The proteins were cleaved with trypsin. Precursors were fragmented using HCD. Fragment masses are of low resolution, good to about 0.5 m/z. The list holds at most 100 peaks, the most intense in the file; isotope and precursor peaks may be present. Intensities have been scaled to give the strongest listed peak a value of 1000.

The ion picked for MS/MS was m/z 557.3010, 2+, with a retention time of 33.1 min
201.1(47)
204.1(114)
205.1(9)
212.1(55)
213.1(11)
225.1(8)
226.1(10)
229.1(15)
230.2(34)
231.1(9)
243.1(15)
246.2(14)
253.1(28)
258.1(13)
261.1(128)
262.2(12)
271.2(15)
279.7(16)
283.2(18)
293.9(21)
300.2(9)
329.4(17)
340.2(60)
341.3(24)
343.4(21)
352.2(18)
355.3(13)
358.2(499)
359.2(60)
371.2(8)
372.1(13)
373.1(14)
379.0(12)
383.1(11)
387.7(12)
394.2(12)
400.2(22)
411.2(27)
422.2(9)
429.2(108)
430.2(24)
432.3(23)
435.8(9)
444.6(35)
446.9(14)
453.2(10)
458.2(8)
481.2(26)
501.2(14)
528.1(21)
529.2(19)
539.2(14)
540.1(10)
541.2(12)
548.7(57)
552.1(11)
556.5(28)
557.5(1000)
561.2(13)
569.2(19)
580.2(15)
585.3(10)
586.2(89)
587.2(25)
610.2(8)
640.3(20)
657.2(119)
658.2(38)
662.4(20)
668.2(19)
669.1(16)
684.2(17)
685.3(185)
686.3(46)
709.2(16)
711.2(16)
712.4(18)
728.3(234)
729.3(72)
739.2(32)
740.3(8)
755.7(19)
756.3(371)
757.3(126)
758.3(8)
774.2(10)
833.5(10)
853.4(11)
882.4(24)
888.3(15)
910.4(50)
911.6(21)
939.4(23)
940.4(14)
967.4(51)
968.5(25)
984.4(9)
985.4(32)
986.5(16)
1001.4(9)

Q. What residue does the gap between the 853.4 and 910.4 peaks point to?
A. The residue mass of glycine (G) is 57.0, which matches the gap of 57.0.

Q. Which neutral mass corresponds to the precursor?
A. 1112.587 Da, found by subtracting 1.00728 from the m/z and multiplying the difference by 2.

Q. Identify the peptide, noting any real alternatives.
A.
* RGWWVAPGGK | very high

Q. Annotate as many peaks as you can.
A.
- y4, 358.2
- b6, 756.3
- b5, 685.3
- y3, 261.1
- b6 isotope, 757.3
- y2, 204.1
- y5, 429.2
- b4, 586.2
- y4-18, 340.2
- y4 isotope, 359.2
- b9, 967.4
- b8, 910.4
- b5 isotope, 686.3
- b4 isotope, 587.2
- b9 isotope, 968.5
- y5 isotope, 430.2
- b3, 400.2
- b8 isotope, 911.6
- b4-17, 569.2
- y3-18, 243.1
- a3, 372.1
- b3-17, 383.1
- b7, 853.4

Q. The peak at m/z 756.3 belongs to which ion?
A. m/z: 756.3 | Ion: b6 | Description: the first 6 residues (RGWWVA), charge 1+